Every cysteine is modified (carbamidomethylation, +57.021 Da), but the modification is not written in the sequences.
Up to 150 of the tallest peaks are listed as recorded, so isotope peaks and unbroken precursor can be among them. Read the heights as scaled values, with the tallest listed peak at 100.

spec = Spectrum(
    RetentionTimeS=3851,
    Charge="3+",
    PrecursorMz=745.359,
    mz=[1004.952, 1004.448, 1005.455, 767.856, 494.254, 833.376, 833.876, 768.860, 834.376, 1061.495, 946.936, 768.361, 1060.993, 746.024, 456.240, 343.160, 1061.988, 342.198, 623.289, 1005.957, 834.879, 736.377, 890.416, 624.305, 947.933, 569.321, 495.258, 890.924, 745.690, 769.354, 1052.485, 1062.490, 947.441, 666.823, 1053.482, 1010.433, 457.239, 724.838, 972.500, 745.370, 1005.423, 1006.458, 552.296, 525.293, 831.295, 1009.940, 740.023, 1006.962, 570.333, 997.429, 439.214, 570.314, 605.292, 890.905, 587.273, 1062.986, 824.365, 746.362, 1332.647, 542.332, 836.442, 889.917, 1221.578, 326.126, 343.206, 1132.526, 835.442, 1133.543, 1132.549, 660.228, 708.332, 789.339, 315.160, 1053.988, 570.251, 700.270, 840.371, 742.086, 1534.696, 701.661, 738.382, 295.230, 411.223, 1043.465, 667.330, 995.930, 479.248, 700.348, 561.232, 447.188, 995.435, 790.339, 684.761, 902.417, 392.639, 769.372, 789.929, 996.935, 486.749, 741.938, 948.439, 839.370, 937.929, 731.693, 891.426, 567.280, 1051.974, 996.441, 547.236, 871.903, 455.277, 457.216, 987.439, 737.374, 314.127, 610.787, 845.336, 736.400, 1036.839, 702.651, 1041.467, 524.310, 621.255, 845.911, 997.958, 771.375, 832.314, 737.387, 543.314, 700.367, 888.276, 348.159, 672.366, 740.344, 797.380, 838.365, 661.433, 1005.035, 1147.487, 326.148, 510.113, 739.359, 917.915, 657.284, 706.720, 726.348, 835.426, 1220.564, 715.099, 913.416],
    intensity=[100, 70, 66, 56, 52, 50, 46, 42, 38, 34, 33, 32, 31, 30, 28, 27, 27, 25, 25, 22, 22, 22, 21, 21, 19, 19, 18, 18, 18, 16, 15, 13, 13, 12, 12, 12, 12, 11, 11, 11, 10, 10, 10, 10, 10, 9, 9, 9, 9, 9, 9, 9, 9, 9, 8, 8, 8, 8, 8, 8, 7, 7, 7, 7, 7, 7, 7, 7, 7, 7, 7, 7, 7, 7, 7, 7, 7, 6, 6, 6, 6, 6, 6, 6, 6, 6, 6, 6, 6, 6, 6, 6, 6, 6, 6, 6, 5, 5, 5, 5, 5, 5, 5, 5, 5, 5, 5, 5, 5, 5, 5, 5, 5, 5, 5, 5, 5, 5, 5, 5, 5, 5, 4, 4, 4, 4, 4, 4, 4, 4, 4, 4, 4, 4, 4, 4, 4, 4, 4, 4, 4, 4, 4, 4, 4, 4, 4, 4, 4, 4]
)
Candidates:
- ILDNLMSDLSCHVIEPSYK - very high
Intensity explained: 60%
Cleavages seen: 13 of 18
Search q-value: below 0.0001
Observed mass: 2233.055 Da
Peak annotations: 494.254 y(4), 623.289 y(5), 736.377 y(6), 835.442 y(7), 972.500 y(8), 486.749 y(8)^2, 1132.549 y(9), 1332.647 y(11), 666.823 y(11)^2, 1534.696 y(13), 767.856 y(13)^2, 833.376 y(14)^2, 889.917 y(15)^2, 946.936 y(16)^2, 1004.448 y(17)^2, 1060.993 y(18)^2, 342.198 b(3), 456.240 b(4), 569.321 b(5), 700.367 b(6), 902.417 b(8), 605.292 y(5)-H2O, 824.365 y(14)-H2O^2, 937.929 y(16)-H2O^2, 995.435 y(17)-H2O^2, 1051.974 y(18)-H2O^2, 1052.485 y(18)-NH3^2, 439.214 b(4)-NH3, 552.296 b(5)-NH3, 797.380 b(14)-H2O^2, 672.366 a(6), 739.359 precursor-H2O^3, 447.188 int. LMSD, 457.239 b(4) M+1, 495.258 y(4) M+1, 667.330 y(11)^2 M+1, 737.374 y(6) M+1, 737.387 y(6) M+1, 768.361 y(13)^2 M+1, 768.860 y(13)^2 M+2, 833.876 y(14)^2 M+1, 834.376 y(14)^2 M+2, 834.879 y(14)^2 M+3, 836.442 y(7) M+1, 947.441 y(16)^2 M+1, 995.930 y(17)-H2O^2 M+1, 1004.952 y(17)^2 M+1, 1005.455 y(17)^2 M+2, 1005.957 y(17)^2 M+3, 1061.495 y(18)^2 M+1, 1061.988 y(18)^2 M+2, 1062.490 y(18)^2 M+3, 1133.543 y(9) M+1

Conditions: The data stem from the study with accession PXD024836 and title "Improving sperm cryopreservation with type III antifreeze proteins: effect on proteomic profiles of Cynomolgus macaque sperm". Experimental condition: organism: Macaca fascicularis; material: sperm. The digesting enzyme was trypsin. Acquired on timsTOF Pro.